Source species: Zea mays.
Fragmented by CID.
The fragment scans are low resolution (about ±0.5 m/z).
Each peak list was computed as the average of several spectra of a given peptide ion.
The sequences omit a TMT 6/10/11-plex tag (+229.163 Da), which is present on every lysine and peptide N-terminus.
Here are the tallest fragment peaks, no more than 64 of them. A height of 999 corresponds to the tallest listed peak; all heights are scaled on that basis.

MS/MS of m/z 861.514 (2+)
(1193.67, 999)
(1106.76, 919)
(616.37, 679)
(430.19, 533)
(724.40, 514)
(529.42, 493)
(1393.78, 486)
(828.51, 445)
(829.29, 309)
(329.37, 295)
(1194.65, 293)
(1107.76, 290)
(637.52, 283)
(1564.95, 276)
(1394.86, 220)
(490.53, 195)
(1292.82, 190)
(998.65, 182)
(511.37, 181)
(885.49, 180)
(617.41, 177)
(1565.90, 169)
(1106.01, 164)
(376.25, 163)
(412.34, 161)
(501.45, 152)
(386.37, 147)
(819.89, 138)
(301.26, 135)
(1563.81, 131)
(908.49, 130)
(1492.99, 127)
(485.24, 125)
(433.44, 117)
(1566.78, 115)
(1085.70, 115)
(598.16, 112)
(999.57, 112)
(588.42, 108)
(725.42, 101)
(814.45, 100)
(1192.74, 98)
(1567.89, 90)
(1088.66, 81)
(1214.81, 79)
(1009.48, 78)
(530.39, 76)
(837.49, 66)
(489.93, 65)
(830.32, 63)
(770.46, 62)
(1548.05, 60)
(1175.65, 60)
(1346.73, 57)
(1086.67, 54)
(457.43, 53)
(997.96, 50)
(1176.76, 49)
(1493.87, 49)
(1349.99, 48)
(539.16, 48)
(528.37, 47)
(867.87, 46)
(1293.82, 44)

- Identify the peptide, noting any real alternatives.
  {"VTVSPTALSFGGK": "firm"}

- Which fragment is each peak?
  301.26 [a1], 329.37 [b1], 376.25 [y1], 412.34 [b2-H2O], 430.19 [b2], 433.44 [y2], 490.53 [y3], 501.45 [a3], 511.37 [b3-H2O], 529.42 [b3], 530.39 [b3 isotope], 588.42 [a4], 616.37 [b4], 617.41 [b4 isotope], 637.52 [y4], 724.40 [y5], 725.42 [y5 isotope], 814.45 [b6], 837.49 [y6], 885.49 [b7], 908.49 [y7], 998.65 [b8], 999.57 [b8 isotope], 1009.48 [y8], 1085.70 [b9], 1086.67 [b9 isotope], 1088.66 [y9-H2O], 1106.76 [y9], 1107.76 [y9 isotope], 1175.65 [y10-H2O], 1193.67 [y10], 1194.65 [y10 isotope], 1214.81 [b10-H2O], 1292.82 [y11], 1293.82 [y11 isotope], 1346.73 [b12], 1393.78 [y12], 1394.86 [y12 isotope]

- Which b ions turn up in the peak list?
  b1, b2, b3, b4, b6, b7, b8, b9 and b12.

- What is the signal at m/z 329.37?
  m/z 329.37 represents b1, namely the first residue (V), charge 1+.

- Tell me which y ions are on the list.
  y1, y2, y3, y4, y5, y6, y7, y8, y9, y10, y11 and y12.